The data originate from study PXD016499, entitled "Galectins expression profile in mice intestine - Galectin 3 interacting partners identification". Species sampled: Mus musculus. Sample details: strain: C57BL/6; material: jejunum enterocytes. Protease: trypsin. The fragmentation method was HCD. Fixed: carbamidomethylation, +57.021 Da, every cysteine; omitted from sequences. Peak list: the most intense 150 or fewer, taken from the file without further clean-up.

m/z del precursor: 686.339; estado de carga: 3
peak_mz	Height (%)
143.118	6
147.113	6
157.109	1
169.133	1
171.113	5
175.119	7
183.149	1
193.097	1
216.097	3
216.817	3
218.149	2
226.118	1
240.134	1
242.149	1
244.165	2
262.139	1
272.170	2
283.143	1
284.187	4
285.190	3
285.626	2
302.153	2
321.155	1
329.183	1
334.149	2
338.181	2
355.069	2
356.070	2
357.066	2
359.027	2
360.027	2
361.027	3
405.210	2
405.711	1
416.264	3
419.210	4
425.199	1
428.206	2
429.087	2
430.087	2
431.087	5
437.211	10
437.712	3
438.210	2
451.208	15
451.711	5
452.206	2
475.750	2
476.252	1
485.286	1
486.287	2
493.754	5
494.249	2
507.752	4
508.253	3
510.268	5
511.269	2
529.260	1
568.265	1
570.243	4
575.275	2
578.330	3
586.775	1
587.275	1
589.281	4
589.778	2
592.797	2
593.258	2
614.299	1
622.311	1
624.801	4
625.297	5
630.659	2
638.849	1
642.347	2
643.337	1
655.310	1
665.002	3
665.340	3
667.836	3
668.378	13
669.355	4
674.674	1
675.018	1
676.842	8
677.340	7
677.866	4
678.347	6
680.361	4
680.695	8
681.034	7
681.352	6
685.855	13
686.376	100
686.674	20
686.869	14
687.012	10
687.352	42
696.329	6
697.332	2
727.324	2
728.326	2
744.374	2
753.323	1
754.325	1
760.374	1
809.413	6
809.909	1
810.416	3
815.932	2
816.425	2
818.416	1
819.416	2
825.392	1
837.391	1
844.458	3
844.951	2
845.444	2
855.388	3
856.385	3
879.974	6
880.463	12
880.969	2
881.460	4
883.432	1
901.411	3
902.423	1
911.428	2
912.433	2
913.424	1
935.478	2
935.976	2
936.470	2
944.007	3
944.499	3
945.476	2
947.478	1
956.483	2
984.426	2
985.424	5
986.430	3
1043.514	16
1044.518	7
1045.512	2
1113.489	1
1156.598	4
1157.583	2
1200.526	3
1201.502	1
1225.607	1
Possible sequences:
* RHEM(ox)PPHIYAIADTAYR (confidence 0.99)
PTMs: oxidation on M4; Calculated monoisotopic mass: 2055.9949 Da; Share of listed intensity explained: 20%; Bonds covered: 11 of 16; Source protein: Myosin-11 (Myh11, O08638); Location: 147-163; Measured neutral mass: 2055.995 Da; Order taken from the database: R1-M4, P6-H7, T14-A15
Annotation: y1-H2O+ 157.109, y1+ 175.119, b4++ 285.626, y2-NH3+ 321.155, b5++ 334.149, y2+ 338.181, y7++ 405.210, y7++ isotope 405.711, b7++ 451.208, b7++ isotope 451.711, b8++ 507.752, b8++ isotope 508.253, y4+ 510.268, int. PHIY 511.269, b4+ 570.243, b9++ 589.281, b9++ isotope 589.778, b10++ 624.801, y5+ 625.297, parent-CH4SO+++ 665.002, parent-CH4SO+++ isotope 665.340, y6+ 696.329, y6+ isotope 697.332, y7+ 809.413, y7+ isotope 810.416, b7+ 901.411, y9+ 1043.514, y9+ isotope 1044.518, y9+ 2nd isotope 1045.512, y10+ 1156.598